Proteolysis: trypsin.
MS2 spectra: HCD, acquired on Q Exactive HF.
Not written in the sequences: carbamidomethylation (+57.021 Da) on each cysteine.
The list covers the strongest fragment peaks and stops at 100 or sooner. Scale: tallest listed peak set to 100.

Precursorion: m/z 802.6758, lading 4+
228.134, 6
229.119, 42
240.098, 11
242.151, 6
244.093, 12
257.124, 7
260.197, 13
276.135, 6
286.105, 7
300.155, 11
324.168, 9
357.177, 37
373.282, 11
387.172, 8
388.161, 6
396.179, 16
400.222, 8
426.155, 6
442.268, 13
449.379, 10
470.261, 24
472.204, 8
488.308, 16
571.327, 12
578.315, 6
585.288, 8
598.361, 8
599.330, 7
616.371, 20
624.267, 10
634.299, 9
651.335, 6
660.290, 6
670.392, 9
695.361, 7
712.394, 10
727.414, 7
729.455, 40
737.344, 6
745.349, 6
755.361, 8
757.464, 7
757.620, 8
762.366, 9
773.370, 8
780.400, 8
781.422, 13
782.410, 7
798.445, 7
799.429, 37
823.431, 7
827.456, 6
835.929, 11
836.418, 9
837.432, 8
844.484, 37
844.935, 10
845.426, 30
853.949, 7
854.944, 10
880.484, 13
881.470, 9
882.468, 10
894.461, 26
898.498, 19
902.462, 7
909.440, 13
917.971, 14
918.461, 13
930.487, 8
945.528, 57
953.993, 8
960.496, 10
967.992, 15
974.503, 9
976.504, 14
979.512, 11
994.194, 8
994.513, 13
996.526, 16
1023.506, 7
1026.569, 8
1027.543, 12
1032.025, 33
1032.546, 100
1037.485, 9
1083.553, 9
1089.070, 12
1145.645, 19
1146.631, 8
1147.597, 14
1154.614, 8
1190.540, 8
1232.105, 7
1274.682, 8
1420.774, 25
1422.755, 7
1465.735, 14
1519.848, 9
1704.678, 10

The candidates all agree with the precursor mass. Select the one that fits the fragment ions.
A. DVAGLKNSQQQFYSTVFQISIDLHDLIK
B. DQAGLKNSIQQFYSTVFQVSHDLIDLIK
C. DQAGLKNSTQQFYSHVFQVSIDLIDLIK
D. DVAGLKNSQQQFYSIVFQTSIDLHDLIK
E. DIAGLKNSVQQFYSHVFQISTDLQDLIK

E; DIAGLKNSVQQFYSHVFQISTDLQDLIK.

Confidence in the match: 0.99
Explained peaks:
int(VQ)	228.134
b(2)	229.119
int(QI)	242.151
int(QD)	244.093
int(QQ)	257.124
y(2)	260.197
int(QF)	276.135
b(3)	300.155
int(SHV)	324.168
b(4)	357.177
y(3)	373.282
int(YSH)	388.161
b(8)++	400.222
a(5)	442.268
b(5)	470.261
int(DLQD)	472.204
y(4)	488.308
b(6)	598.361
y(5)-NH3	599.330
y(5)	616.371
b(12)++	651.335
b(7)-NH3	695.361
b(7)	712.394
y(6)	729.455
b(8)-H2O	781.422
b(8)-NH3	782.410
b(8)	799.429
y(7)-NH3	827.456
b(15)-H2O++	835.929
b(15)-NH3++	836.418
y(7)	844.484
b(15)++	844.935
b(9)-H2O	880.484
b(9)-NH3	881.470
b(16)++	894.461
b(9)	898.498
y(8)	945.528
y(16)++	953.993
b(17)++	967.992
b(18)-NH3++	1023.506
b(10)	1026.569
y(17)++	1027.543
b(18)++	1032.025
y(9)	1032.546
y(10)	1145.645
b(11)	1154.614
y(12)	1420.774
b(26)-H2O++	1465.735
y(13)	1519.848